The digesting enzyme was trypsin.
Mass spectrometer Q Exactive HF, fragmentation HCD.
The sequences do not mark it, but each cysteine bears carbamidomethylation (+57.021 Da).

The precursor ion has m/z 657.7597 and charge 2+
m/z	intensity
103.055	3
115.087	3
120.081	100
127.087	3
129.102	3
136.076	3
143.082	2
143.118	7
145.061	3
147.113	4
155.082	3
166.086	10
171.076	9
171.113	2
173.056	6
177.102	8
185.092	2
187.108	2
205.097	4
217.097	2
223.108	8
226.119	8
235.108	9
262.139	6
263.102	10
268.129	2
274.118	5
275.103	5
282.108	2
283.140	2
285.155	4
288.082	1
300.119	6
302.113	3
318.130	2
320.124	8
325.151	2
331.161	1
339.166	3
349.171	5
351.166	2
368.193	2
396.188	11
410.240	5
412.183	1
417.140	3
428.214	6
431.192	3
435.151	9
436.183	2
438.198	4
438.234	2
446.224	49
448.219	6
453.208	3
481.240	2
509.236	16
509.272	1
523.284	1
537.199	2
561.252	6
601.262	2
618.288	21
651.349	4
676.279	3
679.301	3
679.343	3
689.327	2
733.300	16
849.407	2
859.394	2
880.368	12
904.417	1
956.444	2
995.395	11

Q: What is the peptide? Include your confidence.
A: DGFDFGDDPSDK
Est. probability: 99%
Lower-ranked matches: none

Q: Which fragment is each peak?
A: {"120.081": "imm F", "446.224": "y4+", "733.300": "y7+", "880.368": "y8+", "995.395": "y9+", "263.102": "int. FD", "235.108": "int. FD-CO", "435.151": "b4+", "177.102": "int. GF-CO", "320.124": "b3+", "428.214": "y4-H2O+", "262.139": "y2+", "173.056": "b2+", "561.252": "y5+", "300.119": "int. DPS", "349.171": "y3+", "205.097": "int. GF", "147.113": "y1+", "302.113": "b3-H2O+", "129.102": "y1-H2O+", "145.061": "a2+", "417.140": "b4-H2O+", "676.279": "y6+", "185.092": "int. PS", "282.108": "int. DPS-H2O", "331.161": "y3-H2O+", "288.082": "int. GDD"}

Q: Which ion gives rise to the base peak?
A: The peak at m/z 120.081 is the ion imm F, which here means the immonium ion of phenylalanine.

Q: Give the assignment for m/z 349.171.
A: m/z 349.171 is identified as y3+, representing the last 3 residues (SDK), charge 1+.

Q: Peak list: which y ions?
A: y1, y2, y3, y4, y5, y6, y7, y8 and y9.